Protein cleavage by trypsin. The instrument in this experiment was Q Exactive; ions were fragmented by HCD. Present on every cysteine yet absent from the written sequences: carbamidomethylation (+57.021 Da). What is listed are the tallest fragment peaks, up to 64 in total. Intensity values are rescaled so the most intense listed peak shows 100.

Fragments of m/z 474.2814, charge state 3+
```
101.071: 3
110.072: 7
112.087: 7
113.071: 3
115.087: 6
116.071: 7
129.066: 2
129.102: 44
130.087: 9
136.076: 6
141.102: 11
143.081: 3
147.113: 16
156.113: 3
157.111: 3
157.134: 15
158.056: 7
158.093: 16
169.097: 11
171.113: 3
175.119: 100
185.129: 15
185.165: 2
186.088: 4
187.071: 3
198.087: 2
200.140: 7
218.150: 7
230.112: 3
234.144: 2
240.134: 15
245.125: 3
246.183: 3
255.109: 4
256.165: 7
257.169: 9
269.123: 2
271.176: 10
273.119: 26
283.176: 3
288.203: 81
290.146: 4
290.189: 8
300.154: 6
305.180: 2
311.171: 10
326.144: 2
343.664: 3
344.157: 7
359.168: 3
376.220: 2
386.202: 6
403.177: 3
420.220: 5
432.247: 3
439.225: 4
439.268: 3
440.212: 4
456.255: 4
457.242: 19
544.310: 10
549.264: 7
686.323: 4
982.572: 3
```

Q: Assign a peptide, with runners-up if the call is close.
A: {"PAAAKPAAAKPAAASK": "secure, 99%"}

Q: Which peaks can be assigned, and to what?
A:
147.11	y1
234.14	y2
305.18	y3
376.22	y4
544.31	y6
982.57	y11
169.10	b2
240.13	b3
311.17	b4
439.27	b5
129.10	y1-H2O
130.09	y1-NH3
141.10	a2
283.18	a4

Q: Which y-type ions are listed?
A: y1, y2, y3, y4, y6 and y11.

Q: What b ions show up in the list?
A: b2, b3, b4 and b5.

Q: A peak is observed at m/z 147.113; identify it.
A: At m/z 147.113: y1, corresponding to the last residue (K), charge 1+.